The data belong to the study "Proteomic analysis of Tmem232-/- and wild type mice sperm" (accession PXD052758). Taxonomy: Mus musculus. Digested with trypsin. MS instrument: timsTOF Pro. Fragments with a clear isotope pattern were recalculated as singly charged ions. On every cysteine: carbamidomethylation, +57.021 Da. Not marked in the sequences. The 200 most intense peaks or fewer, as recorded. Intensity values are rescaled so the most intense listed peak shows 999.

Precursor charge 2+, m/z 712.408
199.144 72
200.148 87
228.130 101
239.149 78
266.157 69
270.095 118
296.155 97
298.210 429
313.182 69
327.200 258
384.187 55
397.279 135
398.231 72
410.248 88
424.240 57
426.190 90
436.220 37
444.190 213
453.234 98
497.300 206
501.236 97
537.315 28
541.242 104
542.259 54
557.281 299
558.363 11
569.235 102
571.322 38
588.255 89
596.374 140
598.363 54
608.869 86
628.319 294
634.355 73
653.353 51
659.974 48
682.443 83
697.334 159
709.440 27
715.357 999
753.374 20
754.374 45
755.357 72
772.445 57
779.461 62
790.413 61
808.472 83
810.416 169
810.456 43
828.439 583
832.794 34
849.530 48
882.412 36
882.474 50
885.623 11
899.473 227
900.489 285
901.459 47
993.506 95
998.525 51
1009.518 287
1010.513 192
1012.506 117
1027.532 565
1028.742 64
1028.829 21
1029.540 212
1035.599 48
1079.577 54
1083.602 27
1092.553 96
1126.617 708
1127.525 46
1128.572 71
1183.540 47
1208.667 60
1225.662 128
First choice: VVVVQAISALCHK [firm, 99%]
Mods: only the fixed ones | Bond coverage: 8 of 12 | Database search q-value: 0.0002 | Residues whose order the peaks leave open: L10-K13
Peaks accounted for: y6 715.357; y10 1126.617; y7 828.439; y9 1027.532; b3 298.210; y4 557.281; y5 628.319; y9-18 1009.518; internal VVQ 327.200; y8 899.473; y9-18 13C 1010.513; y7-18 810.416; y6-18 697.334; b6 596.374; b4 397.279; y11 1225.662; y3-18 426.190; b2 199.144; b8-17 779.461; b9-18 849.530